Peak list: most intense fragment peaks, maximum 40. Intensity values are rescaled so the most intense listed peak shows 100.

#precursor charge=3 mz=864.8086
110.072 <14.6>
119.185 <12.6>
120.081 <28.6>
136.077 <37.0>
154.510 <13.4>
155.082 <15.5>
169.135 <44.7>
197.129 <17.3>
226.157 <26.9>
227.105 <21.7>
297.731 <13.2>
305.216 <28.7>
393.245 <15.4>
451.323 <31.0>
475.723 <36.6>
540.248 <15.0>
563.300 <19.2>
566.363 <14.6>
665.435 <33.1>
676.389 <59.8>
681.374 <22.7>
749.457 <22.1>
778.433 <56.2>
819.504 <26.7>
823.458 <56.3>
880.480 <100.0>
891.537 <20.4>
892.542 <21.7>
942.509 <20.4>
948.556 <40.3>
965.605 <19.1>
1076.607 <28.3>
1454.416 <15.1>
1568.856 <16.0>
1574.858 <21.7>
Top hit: (+304.21)-EEIFGPVLTVYVYPDDK(+304.21), probability 0.99
Formula: C110[13C]14H188N20[15N]4O35 | Theoretical neutral mass: 2591.4020 Da | Precursor error: +0.8 ppm | Matched intensity: 55% | Bond coverage: 8 of 16 | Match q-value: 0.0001 | Observed mass: 2591.404 Da | Order not fixed by the main ion series: E1-E2, P6-V7, L8-Y13
Peak labels: 120.081 (immonium F), 136.077 (immonium Y), 155.082 (internal GP), 169.135 (internal PV-28), 197.129 (internal PV), 305.216 (whole tag), 451.323 (y1), 563.300 (b2), 676.389 (b3), 681.374 (y3), 778.433 (y4), 823.458 (b4), 880.480 (b5), 1076.607 (b7)

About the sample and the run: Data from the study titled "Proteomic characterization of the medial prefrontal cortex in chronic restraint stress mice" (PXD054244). The specimen is from Mus musculus. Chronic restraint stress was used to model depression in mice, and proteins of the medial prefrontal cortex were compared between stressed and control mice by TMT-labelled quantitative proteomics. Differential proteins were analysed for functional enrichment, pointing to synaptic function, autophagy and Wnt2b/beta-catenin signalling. Experimental condition: material: medial prefrontal cortex. Protein digestion was performed with trypsin. Acquisition instrument: Orbitrap Fusion Lumos.